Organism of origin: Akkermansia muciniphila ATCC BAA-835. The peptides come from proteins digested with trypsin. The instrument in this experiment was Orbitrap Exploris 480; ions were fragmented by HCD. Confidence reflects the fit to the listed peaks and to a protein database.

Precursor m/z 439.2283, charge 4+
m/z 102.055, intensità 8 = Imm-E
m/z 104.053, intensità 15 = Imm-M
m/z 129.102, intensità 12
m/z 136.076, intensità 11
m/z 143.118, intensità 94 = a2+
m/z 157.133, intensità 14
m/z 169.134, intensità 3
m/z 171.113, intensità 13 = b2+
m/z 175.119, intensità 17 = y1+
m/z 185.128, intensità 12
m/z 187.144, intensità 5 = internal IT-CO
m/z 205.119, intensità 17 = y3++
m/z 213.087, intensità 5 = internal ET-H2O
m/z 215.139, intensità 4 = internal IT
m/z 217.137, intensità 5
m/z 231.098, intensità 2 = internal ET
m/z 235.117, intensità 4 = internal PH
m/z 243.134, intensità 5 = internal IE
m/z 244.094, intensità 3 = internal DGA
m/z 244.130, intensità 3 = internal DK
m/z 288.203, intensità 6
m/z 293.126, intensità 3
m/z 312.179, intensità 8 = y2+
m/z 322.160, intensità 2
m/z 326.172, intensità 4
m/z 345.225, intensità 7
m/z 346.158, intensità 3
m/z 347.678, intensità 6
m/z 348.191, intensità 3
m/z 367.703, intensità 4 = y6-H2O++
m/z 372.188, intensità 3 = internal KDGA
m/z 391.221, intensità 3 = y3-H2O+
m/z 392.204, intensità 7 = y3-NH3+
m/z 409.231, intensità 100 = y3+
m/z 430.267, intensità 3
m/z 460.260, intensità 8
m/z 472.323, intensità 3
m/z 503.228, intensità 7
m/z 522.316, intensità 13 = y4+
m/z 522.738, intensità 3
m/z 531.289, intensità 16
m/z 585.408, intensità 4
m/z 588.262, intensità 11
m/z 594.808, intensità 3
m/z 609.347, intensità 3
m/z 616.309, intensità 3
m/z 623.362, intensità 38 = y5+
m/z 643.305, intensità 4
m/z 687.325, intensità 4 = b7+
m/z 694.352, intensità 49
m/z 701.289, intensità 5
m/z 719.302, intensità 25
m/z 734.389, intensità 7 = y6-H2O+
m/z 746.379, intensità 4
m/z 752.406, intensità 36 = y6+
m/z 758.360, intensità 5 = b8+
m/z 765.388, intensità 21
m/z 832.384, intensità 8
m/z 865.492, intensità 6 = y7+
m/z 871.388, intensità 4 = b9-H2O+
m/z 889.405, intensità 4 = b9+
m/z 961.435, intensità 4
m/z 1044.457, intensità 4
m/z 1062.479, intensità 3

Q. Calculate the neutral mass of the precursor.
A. Result 1752.884 Da; calc: (m/z − 1.00728) × 4.

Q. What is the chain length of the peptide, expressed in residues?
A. It contains 16 residues.

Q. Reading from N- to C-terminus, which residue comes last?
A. That is arginine (R).

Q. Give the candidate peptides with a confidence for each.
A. GITDKDGAMIETIPHR
Chance of being right: 99%

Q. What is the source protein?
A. Alpha-2-macroglobulin domain protein (Amuc_1565, B2ULJ9), residues 623 to 638.